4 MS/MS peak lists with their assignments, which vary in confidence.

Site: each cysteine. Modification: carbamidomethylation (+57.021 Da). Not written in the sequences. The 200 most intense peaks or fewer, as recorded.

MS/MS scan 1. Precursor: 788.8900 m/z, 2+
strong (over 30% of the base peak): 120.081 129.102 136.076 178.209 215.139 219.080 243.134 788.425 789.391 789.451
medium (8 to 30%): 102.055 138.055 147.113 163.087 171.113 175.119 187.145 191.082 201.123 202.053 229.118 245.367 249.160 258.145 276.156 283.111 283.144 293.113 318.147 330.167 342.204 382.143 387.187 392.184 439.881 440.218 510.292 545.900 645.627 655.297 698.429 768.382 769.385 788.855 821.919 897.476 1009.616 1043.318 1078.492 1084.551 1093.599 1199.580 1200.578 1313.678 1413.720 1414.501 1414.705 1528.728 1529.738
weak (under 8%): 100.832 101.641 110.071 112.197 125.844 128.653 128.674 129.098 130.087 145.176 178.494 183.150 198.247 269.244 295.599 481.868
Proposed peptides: unidentified

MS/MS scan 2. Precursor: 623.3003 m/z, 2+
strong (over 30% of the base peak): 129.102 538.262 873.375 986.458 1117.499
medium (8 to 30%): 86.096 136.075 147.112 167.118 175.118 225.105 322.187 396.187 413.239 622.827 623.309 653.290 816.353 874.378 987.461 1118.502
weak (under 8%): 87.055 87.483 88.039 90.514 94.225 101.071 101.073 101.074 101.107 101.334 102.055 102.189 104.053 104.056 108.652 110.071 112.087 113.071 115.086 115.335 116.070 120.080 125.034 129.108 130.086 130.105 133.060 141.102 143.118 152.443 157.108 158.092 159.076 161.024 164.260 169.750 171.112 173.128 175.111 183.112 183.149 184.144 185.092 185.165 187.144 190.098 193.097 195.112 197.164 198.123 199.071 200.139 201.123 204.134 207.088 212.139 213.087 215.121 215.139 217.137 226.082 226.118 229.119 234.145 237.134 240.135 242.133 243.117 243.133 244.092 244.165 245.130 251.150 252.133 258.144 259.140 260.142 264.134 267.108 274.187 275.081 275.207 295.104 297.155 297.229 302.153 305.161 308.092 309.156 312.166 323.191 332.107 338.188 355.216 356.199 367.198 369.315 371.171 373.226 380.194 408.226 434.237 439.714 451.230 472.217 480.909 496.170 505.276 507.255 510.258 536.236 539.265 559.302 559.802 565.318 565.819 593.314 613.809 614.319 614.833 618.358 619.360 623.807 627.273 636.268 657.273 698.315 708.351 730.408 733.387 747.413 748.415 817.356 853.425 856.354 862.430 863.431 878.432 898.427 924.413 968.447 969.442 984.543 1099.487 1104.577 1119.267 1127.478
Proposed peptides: no reliable match

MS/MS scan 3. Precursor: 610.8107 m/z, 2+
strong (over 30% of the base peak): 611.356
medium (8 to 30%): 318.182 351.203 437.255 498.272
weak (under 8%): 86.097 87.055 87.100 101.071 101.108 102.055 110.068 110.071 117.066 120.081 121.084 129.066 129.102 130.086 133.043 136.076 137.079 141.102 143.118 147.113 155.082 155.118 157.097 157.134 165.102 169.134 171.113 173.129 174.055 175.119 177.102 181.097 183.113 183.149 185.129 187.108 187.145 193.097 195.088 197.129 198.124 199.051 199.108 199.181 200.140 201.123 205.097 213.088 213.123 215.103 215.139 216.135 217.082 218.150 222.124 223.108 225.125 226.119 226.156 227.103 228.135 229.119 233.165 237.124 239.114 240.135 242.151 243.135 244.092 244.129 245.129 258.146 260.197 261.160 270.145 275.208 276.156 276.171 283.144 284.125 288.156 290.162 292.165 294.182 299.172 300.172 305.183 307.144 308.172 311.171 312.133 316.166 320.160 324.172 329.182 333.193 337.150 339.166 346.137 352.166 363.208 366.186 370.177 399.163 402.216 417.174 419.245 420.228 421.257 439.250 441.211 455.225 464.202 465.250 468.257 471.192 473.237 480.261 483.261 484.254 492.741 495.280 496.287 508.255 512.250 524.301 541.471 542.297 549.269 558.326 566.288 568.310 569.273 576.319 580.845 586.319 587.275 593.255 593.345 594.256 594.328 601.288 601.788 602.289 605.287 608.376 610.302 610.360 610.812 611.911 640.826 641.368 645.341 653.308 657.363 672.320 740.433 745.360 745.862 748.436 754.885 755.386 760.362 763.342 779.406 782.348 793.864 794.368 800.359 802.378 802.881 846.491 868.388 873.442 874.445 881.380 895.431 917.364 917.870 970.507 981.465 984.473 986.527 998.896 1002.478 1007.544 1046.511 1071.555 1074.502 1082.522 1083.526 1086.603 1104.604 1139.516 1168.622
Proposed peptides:
#1 TINS(ph)VKFFGK: favoured, 65%
#2 TINS(ph)VKFGFK: outside chance, 20%
#3 T(ph)INSVKFFGK: outside chance, 10%
Peaks accounted for, taking the likeliest candidate: 351.203 y3, 498.272 y4, 129.102 y1-18, 147.113 y1, 86.097 immonium L/I, 120.081 immonium F, 130.086 y1-17, 352.166 internal FFG, 215.139 b2, 187.145 a2, 610.812 parent^2, 197.129 b2-18, 333.193 y3-18, 121.084 immonium F+i, 87.055 immonium N, 101.108 immonium K, 480.261 y4-18, 311.171 b3-18, 87.100 immonium L/I+i, 187.108 y2-17, 329.182 b3, 1074.502 b9, 1046.511 a9

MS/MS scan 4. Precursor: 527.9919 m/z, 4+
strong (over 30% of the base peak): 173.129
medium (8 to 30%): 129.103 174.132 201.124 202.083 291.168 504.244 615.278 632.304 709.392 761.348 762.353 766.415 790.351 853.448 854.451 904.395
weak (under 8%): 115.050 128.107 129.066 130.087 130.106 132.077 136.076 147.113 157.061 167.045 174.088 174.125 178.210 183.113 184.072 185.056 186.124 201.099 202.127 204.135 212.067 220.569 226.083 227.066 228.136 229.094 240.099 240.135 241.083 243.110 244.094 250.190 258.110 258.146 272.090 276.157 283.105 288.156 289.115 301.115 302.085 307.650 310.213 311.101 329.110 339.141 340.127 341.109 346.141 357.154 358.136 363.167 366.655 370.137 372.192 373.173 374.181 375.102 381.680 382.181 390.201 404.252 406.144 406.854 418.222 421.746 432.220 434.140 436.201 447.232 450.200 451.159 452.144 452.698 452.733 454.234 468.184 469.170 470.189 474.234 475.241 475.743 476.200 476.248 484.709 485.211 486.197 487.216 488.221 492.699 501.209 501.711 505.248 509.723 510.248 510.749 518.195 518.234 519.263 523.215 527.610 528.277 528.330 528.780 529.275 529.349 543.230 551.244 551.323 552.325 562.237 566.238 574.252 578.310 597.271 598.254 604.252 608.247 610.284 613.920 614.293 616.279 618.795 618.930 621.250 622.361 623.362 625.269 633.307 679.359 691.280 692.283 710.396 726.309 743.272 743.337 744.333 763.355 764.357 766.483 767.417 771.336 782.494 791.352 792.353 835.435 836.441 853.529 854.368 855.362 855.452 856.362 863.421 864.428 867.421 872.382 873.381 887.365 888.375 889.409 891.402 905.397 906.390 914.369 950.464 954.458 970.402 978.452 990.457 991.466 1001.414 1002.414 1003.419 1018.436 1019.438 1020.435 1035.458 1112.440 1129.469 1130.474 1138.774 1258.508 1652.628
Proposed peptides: none found

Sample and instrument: The material is from Borreliella burgdorferi. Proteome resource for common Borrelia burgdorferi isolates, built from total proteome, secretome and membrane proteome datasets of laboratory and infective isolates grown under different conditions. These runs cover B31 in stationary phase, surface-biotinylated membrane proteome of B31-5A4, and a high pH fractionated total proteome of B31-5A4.